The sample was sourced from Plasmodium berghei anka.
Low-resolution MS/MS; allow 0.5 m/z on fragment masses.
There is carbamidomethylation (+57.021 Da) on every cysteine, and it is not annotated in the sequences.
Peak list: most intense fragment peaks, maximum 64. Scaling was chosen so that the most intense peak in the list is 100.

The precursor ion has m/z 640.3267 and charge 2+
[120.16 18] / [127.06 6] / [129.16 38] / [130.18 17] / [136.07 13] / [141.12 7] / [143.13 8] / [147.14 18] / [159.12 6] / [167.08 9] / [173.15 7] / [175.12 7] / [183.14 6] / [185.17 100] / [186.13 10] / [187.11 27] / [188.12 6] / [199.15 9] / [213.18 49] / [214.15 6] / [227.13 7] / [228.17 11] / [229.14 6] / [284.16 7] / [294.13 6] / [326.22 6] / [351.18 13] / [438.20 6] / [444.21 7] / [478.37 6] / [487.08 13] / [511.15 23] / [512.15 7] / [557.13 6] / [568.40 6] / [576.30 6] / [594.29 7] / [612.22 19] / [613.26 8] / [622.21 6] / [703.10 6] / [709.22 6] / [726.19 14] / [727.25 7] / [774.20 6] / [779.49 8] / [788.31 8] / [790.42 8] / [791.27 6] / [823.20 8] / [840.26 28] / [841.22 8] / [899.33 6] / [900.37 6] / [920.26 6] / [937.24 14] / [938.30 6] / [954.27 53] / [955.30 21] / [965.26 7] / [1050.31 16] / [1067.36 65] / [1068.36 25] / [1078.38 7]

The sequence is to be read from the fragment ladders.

The precursor ion (m/z 640.3267, charge 2+) has a neutral mass of 1278.639 Da.

Beginning at water plus a proton (19.018), read the y ions from the C-terminus:
y1 147.14: +128.12 = K/Q
y2 294.13: +146.99 = F
y3 351.18: +57.05 = G
y4 511.15: +159.97 = C(+57.02)
y5 612.22: +101.07 = T
y6 726.19: +113.97 = N
y7 840.26: +114.07 = N
y8 954.27: +114.01 = N
y9 1067.36: +113.09 = L/I
Subtract the last y ion from the whole peptide (MH+): 212.29 = a gap consistent with D + P, or L/I + V

b series, read from the N-terminus, beginning at a proton (1.007):
b2 213.18: +212.17 = a gap consistent with D + P, or L/I + V
b3 326.22: +113.04 = L/I

So far the sequence reads [212.17]LNNNTCGF(K/Q), with masses in place of the unread parts. Each L may be isoleucine.

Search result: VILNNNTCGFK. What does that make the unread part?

The gap of 212.17 is VI, calculated 212.152.
The whole peptide comes to 1278.639 Da, against 1278.639 measured.

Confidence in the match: 99%
Annotation:
| m/z | ion |
|---|---|
| 120.16 | imm(F) |
| 129.16 | y1-H2O |
| 147.14 | y1 |
| 185.17 | a2 |
| 213.18 | b2 |
| 294.13 | y2 |
| 326.22 | b3 |
| 351.18 | y3 |
| 511.15 | y4 |
| 512.15 | y4 13C |
| 594.29 | y5-H2O |
| 612.22 | y5 |
| 613.26 | y5 13C |
| 709.22 | y6-NH3 |
| 726.19 | y6 |
| 727.25 | y6 13C |
| 823.20 | y7-NH3 |
| 840.26 | y7 |
| 841.22 | y7 13C |
| 937.24 | y8-NH3 |
| 938.30 | y8-NH3 13C |
| 954.27 | y8 |
| 955.30 | y8 13C |
| 1050.31 | y9-NH3 |
| 1067.36 | y9 |
| 1068.36 | y9 13C |